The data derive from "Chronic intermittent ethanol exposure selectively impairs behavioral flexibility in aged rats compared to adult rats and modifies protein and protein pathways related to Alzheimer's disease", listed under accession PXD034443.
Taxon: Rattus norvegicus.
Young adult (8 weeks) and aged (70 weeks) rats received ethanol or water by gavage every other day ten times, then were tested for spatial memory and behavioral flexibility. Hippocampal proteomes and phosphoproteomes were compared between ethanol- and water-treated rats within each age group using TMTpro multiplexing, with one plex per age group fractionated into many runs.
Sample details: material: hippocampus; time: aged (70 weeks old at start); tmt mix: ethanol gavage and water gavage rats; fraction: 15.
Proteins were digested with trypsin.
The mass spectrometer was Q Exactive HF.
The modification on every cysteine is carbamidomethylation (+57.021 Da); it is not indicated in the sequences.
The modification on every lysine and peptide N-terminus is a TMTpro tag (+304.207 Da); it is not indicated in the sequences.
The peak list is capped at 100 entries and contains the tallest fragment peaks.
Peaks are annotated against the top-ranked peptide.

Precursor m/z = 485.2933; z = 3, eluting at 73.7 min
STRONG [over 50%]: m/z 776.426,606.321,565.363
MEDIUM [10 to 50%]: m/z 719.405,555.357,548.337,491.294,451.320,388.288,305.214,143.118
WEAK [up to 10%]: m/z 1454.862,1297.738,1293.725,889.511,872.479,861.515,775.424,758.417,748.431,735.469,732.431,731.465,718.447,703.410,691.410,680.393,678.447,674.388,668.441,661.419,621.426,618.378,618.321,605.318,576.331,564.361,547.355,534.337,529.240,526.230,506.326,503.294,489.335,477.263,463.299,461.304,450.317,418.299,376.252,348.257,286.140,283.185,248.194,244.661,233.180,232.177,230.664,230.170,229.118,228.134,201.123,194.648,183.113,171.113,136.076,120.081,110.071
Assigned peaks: y1 451.32, y2 565.36, y2++ 283.19, y3 678.45, y4 735.47, b1 491.29, b2 606.32, b3 719.41, b4 776.43, b5 889.51, y2-H2O 547.36, y2-NH3 548.34, y3-NH3 661.42, y4-NH3 718.45, b4-H2O 758.42, a1 463.30, a3 691.41, a4 748.43, a5 861.52, int. LG-CO 143.12, int. LG 171.11, int. DL-CO 201.12, int. LN 228.13, int. DL 229.12, int. DLG 286.14, whole tag 305.21
Top candidate: WDLGLNK (prob. 0.99)
Modified residues: only the fixed ones
Formula: C55[13C]14H110N12[15N]4O17
Bonds covered: 6 of 6
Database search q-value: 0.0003
Protein's organism: Rattus norvegicus
Residues whose order the peaks leave open: none